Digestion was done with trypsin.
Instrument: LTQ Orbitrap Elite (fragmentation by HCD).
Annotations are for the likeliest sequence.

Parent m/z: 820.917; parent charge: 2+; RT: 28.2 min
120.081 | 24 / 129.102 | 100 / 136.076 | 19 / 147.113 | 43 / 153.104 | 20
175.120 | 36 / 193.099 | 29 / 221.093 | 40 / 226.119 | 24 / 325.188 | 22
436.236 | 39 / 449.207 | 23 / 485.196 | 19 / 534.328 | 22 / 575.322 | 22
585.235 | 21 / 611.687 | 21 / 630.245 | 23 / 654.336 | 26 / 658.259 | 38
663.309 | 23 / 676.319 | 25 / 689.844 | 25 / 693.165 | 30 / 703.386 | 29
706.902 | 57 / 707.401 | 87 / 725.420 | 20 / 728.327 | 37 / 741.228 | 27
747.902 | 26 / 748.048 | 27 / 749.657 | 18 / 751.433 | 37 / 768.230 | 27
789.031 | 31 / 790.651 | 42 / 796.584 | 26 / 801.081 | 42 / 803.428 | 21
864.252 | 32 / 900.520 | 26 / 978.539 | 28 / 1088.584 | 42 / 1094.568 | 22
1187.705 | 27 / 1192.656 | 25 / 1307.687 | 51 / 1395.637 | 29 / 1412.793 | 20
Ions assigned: y1 = 147.11 | y5 = 575.32 | y6 = 703.39 | y8 = 978.54 | y10 = 1192.66 | y11 = 1307.69 | y11^2 = 654.34 | b2 = 221.09 | b4 = 449.21 | b6 = 663.31 | b12 = 1395.64 | y1-H2O = 129.10 | a2 = 193.10 | imm(F) = 120.08 | imm(Y) = 136.08
Best match: GYIDVDKFQNTNVK
ID confidence: 99%
Runners-up: none close
Mods: none; Elemental formula: C73H113N19O24; Intensity explained: 33%; Backbone bonds with an ion: 8 of 13; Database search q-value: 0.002; Observed mass: 1639.819 Da; Order not fixed by the main ion series: G1-Y2, V5-D6, K7-F8, N10-N12